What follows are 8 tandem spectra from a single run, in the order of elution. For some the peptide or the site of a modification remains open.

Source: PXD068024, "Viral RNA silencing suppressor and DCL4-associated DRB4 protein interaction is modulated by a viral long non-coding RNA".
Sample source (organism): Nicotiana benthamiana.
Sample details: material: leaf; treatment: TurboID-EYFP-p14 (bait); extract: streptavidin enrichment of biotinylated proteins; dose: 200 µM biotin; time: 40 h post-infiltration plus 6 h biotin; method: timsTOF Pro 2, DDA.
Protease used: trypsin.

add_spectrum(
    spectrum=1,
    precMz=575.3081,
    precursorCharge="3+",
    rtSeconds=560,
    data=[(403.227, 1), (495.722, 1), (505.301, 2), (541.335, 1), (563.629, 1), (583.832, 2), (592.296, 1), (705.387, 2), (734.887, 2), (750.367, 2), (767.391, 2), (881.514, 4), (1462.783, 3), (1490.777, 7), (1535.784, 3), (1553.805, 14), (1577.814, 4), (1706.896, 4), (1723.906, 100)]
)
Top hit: GLSNADREPSRPPISK
Posterior probability: 0.90
Cleavages seen: 6 of 15 | From protein: mitogen-activated protein kinase (LOC104245724, A0A1U7Y6D2) | Position in protein: 395-410
Identified fragments:
* 541.335 = y5
* 583.832 = y10^2
* 592.296 = b11^2
* 881.514 = y8
* 1462.783 = a14
* 1490.777 = b14
* 1535.784 = y14-H2O
* 1553.805 = y14
* 1577.814 = b15
* 1723.906 = precursor

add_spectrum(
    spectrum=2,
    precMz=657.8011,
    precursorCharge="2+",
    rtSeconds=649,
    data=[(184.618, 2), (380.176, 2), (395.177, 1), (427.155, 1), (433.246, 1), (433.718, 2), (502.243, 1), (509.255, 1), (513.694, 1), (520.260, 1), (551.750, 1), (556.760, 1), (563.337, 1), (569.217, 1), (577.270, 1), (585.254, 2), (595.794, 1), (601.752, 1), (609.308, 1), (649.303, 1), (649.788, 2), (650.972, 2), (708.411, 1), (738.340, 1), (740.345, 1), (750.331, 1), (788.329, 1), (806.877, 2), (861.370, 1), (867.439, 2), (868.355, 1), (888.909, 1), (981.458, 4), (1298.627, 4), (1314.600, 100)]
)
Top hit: FGEDKETGEFR
Posterior probability: 0.90
Cleavages seen: 4 of 10 | From protein: Protein gar2 (LOC104236171, A0A1U7X8B5) | Position in protein: 283-293
Identified fragments:
* 395.177 = b7-H2O^2
* 433.718 = y7^2
* 577.270 = b5
* 609.308 = y5
* 738.340 = y6
* 981.458 = y8
* 1314.600 = precursor

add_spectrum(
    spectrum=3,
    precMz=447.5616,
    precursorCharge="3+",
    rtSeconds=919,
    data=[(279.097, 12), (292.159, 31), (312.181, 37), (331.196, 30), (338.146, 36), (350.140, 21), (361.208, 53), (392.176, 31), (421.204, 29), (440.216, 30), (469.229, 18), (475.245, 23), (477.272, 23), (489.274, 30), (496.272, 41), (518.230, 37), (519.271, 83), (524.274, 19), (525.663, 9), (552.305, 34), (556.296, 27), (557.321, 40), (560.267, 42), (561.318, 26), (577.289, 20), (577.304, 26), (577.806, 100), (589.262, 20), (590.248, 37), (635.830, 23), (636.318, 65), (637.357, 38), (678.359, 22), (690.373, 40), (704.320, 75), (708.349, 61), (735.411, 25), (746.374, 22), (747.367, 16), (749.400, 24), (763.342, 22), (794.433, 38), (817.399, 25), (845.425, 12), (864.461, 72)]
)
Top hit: ADYKEPLYDVK
Posterior probability: 0.99
Cleavages seen: 5 of 10
Identified fragments:
* 350.140 = b3
* 361.208 = y3
* 421.204 = internal YKE
* 496.272 = y8^2
* 524.274 = y4
* 577.806 = y9^2
* 589.262 = b5-H2O
* 590.248 = b5-NH3
* 637.357 = y5
* 704.320 = b6
* 817.399 = b7
* 845.425 = y7-H2O

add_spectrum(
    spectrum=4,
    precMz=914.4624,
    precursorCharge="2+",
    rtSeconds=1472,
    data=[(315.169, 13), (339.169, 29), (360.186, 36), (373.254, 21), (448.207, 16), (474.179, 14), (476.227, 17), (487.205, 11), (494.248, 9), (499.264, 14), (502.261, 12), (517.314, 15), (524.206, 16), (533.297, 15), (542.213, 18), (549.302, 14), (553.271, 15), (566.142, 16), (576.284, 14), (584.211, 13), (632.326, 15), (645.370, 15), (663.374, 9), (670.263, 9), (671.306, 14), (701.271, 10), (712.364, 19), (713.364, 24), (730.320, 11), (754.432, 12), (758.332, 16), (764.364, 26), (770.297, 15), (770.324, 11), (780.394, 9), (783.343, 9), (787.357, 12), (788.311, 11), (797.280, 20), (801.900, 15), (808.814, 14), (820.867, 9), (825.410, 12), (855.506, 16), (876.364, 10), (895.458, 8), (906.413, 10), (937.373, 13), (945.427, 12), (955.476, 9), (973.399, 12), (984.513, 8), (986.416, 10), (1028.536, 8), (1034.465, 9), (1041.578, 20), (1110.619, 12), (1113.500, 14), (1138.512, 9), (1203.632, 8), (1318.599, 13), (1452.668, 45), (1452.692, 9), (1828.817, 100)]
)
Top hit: NISEEDVDAPLQSGVVR
Posterior probability: 0.90
Cleavages seen: 6 of 16 | From protein: Uncharacterized protein LOC107766666 isoform X1 (LOC107766666, A0AC58T067) | Position in protein: 1648-1664
Identified fragments:
* 315.169 = b3
* 373.254 = y3
* 517.314 = y5
* 645.370 = y6
* 670.263 = b6-H2O
* 770.324 = b7-NH3
* 787.357 = b7
* 855.506 = y8
* 945.427 = a9
* 973.399 = b9
* 1041.578 = y10
Probable co-eluting peptide: TSGMPEIC[Carbamidomethyl]QEYSGTLR [z=2] - y7 825.410, b8 876.364, y9 1113.500, y12 1452.692

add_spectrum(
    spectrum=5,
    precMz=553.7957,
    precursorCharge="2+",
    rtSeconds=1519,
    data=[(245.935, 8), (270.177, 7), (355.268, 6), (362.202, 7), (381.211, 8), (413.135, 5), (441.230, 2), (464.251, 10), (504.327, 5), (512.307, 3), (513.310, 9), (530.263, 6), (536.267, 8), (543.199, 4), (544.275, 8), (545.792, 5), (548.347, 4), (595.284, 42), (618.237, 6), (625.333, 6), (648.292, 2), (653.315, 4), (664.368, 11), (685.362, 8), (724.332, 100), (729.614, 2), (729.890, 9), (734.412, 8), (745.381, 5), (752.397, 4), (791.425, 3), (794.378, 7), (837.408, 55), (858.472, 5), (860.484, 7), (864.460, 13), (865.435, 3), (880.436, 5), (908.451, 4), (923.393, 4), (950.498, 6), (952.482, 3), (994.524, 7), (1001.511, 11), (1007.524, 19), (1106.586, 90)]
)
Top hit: VGLLEMSTTR
Posterior probability: 0.99
Cleavages seen: 6 of 9
Identified fragments:
* 270.177 = b3
* 464.251 = y4
* 512.307 = b5
* 595.284 = y5
* 625.333 = b6-H2O
* 724.332 = y6
* 837.408 = y7
* 950.498 = y8
* 1007.524 = y9
* 1106.586 = precursor

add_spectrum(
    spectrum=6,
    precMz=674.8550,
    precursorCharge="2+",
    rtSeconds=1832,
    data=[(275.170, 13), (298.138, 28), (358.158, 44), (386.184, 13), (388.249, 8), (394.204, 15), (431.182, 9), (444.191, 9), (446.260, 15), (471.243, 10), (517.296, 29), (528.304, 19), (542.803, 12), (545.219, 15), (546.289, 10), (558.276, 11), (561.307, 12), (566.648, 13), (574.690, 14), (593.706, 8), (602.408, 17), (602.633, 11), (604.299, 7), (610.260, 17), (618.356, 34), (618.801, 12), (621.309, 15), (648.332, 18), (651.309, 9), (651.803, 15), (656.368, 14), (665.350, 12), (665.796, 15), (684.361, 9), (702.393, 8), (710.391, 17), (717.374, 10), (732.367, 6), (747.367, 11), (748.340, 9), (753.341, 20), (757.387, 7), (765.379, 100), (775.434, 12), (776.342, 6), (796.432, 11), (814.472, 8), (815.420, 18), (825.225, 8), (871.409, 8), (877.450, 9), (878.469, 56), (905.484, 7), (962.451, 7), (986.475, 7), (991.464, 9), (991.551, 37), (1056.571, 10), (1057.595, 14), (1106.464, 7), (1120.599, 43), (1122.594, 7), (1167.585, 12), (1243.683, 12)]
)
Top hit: DIELIM[Oxidation]TELQK
Posterior probability: 0.99
Cleavages seen: 8 of 10
Identified fragments:
* 275.170 = y2
* 358.158 = b3
* 388.249 = y3
* 471.243 = b4
* 517.296 = y4
* 618.356 = y5
* 747.367 = y6-H2O
* 748.340 = y6-NH3
* 765.379 = y6
* 878.469 = y7
* 991.551 = y8
* 1120.599 = y9

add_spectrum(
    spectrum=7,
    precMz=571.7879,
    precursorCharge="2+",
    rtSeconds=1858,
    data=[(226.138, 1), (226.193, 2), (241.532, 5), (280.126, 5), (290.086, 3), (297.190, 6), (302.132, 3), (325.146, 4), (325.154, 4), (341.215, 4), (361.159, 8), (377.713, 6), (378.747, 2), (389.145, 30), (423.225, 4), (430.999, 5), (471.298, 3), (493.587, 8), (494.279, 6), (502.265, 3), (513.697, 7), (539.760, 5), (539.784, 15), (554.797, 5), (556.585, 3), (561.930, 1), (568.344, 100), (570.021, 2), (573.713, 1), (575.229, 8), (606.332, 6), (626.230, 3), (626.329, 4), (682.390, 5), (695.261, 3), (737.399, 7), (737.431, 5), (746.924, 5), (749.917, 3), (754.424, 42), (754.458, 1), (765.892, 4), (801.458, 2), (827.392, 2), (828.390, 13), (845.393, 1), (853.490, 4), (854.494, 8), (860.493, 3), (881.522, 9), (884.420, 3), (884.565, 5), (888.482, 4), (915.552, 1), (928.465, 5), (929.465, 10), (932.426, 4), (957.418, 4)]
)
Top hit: C[Carbamidomethyl]EVPPRQEK
Posterior probability: 0.70
Runners-up: something else, 0.30
Identified fragments:
* 290.086 = b2
* 361.159 = a3
* 377.713 = y6^2
* 389.145 = b3
* 423.225 = internal EVPP
* 737.399 = y6-NH3
* 754.424 = y6
* 853.490 = y7

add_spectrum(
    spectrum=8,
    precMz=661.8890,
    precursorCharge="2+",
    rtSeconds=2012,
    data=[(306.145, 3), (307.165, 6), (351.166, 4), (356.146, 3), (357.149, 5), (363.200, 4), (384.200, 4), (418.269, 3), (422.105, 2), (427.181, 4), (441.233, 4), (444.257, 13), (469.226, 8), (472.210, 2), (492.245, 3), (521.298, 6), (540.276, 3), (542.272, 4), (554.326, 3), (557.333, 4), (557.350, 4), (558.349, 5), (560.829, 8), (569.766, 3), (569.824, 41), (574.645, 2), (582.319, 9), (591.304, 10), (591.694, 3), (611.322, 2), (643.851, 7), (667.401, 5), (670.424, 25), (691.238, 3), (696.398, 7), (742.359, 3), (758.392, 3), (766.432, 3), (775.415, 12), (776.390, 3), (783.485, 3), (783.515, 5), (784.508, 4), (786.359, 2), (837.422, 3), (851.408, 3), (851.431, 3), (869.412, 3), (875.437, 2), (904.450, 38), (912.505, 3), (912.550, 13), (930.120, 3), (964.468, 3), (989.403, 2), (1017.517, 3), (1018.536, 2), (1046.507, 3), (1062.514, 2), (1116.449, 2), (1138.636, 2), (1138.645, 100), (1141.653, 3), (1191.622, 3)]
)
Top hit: AIPEEIILPATR
Posterior probability: 0.99
Cleavages seen: 7 of 11
Identified fragments:
* 356.146 = internal PEE
* 444.257 = y4
* 469.226 = internal IPEE
* 521.298 = y9^2
* 540.276 = b5
* 557.333 = y5
* 560.829 = y10-H2O^2
* 569.824 = y10^2
* 670.424 = y6
* 766.432 = b7
* 783.515 = y7
* 912.550 = y8
* 1138.645 = y10